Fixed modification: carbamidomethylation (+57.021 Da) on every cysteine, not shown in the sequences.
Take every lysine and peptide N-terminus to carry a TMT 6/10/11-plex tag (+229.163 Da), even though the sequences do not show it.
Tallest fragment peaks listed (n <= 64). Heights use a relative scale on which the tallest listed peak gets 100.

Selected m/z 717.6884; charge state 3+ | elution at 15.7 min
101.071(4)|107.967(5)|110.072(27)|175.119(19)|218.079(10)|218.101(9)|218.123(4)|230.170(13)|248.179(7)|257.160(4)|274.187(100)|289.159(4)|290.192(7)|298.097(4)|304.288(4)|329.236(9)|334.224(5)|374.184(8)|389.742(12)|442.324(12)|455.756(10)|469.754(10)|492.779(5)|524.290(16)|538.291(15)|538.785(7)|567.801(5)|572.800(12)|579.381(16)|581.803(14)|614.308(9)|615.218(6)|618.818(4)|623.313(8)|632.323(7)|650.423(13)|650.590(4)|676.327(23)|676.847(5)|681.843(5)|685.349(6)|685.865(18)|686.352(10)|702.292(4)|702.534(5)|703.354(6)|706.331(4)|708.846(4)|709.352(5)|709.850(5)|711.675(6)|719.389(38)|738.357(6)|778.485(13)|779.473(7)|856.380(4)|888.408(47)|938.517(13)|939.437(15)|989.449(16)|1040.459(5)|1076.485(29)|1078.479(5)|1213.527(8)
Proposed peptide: VLHAQCHSTPDSAEDVR
Confidence: 0.99
PTMs: only the fixed ones; Elemental formula: C86[13C]4H144N27[15N]O31S; Calculated mass: 2150.0378 Da; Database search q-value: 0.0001; Neutral mass: 2150.043 Da; Order taken from the database: P10-D11, S12-D15
Explained peaks: 101.07 = immonium Q; 110.07 = immonium H; 175.12 = y1; 230.17 = cleaved tag; 257.16 = y2-NH3; 274.19 = y2; 290.19 = b3++; 298.10 = internal CH; 329.24 = b1; 389.74 = b5++; 442.32 = b2; 469.75 = b6++; 538.29 = b7++; 572.80 = b8-H2O++; 579.38 = b3; 581.80 = b8++; 623.31 = b9-H2O++; 632.32 = b9++; 650.42 = b4; 676.33 = y6; 711.68 = parent-H2O+++; 738.36 = b11++; 778.49 = b5; 888.41 = y8; 938.52 = b6; 939.44 = b15++; 989.45 = y9; 1076.49 = y10; 1213.53 = y11

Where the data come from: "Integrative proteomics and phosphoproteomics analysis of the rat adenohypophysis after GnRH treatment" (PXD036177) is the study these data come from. The origin of the sample is Rattus norvegicus. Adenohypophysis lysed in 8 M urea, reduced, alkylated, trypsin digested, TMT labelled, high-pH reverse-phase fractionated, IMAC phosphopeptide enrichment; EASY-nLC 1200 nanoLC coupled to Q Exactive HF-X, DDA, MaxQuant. Proteolysis was carried out with trypsin. Dissociation method: HCD.